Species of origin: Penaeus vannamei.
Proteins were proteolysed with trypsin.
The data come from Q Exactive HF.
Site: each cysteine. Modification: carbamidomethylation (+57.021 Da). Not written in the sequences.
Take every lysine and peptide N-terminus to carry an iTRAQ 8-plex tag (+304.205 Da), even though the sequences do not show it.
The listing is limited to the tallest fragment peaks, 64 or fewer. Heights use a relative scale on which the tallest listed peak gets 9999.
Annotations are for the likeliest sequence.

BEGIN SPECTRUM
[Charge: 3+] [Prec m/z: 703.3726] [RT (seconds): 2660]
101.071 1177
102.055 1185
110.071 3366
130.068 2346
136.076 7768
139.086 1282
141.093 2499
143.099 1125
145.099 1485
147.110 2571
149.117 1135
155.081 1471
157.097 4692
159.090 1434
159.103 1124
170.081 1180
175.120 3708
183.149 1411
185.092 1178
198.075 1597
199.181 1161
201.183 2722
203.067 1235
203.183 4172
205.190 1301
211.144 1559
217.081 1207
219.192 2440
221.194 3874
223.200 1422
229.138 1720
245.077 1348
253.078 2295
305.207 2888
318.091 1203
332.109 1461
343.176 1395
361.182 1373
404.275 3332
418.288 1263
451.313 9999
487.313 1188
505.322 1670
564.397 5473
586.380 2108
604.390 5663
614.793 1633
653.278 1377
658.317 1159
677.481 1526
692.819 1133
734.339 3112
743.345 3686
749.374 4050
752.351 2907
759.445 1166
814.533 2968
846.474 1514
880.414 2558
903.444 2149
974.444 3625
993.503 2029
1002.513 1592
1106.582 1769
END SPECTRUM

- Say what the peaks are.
  immonium Y (136.076); b4 (749.374); y1 (175.120); y6-H2O (734.339); y6 (752.351); y7 (880.414); b6 (903.444); y8 (993.503); y9 (1106.582); b7 (1002.513); y3-H2O (343.176); y5 (653.278); y3 (361.182); immonium E (102.055); immonium Q (101.071)

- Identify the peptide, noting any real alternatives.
  * SDNQPGVLIQVYEGER (confident)